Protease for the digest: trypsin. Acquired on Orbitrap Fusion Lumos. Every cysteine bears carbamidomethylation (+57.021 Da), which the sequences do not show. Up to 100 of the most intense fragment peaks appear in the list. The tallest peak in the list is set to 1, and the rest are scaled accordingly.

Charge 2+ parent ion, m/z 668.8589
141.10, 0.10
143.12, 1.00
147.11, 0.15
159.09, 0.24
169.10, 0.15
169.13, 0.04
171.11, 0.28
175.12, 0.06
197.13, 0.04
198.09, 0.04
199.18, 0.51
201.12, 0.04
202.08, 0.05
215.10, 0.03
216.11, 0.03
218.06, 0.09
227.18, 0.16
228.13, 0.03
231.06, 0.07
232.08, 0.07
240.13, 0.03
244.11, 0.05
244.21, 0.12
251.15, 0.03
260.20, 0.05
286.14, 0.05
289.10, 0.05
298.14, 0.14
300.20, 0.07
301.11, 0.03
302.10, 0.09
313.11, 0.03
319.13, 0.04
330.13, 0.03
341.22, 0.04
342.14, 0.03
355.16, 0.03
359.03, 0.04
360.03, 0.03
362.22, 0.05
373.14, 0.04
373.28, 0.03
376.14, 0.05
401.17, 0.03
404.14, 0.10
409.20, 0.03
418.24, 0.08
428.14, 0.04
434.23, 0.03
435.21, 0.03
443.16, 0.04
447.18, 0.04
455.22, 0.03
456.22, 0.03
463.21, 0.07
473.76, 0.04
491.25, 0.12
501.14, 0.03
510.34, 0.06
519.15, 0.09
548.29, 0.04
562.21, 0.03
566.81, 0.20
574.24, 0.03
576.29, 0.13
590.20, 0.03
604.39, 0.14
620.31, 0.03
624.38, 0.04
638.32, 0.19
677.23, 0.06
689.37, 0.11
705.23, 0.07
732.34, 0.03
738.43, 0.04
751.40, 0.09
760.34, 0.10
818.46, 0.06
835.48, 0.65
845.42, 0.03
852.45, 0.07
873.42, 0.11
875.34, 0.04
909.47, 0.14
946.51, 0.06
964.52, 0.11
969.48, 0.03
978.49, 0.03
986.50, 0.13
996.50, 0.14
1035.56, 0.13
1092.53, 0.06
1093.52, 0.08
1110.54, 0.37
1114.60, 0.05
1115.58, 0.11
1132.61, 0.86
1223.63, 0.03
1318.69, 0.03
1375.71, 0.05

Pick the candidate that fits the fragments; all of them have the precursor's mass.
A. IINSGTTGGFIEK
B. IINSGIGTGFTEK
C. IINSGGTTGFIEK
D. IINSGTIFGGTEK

Chosen: D (IINSGTIFGGTEK). b and y ion matches: 9 for A, 8 for B, 8 for C and 12 for D.

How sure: 99%
Peak labels:
ion	m/z
a2	199.18
y11	1110.54
y6	638.32
b2	227.18
y1	147.11
y10	996.50
y9	909.47
y5	491.25
y7	751.40
y11-NH3	1093.52
y8	852.45
y11-H2O	1092.53
b3	341.22
y12	1223.63
y4	434.23
y6-H2O	620.31
y10-H2O	978.49